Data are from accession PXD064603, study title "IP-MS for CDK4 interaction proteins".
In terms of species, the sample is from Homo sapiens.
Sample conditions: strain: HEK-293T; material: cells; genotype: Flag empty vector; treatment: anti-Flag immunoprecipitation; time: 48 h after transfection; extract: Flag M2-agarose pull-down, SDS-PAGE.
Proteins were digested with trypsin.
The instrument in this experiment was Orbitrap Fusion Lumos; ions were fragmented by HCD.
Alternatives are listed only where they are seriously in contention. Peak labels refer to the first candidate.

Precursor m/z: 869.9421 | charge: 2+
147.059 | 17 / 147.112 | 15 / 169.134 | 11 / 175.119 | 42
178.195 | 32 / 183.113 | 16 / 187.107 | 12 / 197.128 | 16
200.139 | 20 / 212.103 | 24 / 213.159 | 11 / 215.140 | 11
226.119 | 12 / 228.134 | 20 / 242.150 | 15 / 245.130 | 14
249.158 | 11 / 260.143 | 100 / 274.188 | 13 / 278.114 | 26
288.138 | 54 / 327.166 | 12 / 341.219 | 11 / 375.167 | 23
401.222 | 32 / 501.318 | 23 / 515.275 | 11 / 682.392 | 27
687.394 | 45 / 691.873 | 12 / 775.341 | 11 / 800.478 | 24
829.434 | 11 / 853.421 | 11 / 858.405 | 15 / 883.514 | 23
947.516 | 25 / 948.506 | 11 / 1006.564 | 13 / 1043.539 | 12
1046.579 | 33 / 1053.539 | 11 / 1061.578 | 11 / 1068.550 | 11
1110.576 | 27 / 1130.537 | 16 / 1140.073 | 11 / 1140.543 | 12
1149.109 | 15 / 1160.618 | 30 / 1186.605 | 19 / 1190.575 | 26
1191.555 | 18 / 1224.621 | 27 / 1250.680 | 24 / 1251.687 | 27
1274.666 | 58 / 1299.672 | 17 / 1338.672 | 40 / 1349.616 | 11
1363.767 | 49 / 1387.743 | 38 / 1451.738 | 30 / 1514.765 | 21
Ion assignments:
175.119  y1+ +R
274.188  y2+ +V
501.318  y4+ +NL
687.394  y5+ +W
800.478  y6+ +I
947.516  y7+ +M[Oxidation]
1110.576  y8+ +Y
1224.621  y9+ +N
1338.672  y10+ +N
1451.738  y11+ +L
288.138  b2+ +C[Propionamide]L
401.222  b3+ +L
883.514  y7-CH4SO+
1046.579  y8-CH4SO+
1160.618  y9-CH4SO+
1274.666  y10-CH4SO+
1387.743  y11-CH4SO+
775.341  b6-NH3+
147.059  a1+
260.143  a2+
341.219  internal-LLN
Best candidate: C[Propionamide]LLNNYM[Oxidation]IWNLVR
How sure: 70%
Measured neutral mass: 1737.870 Da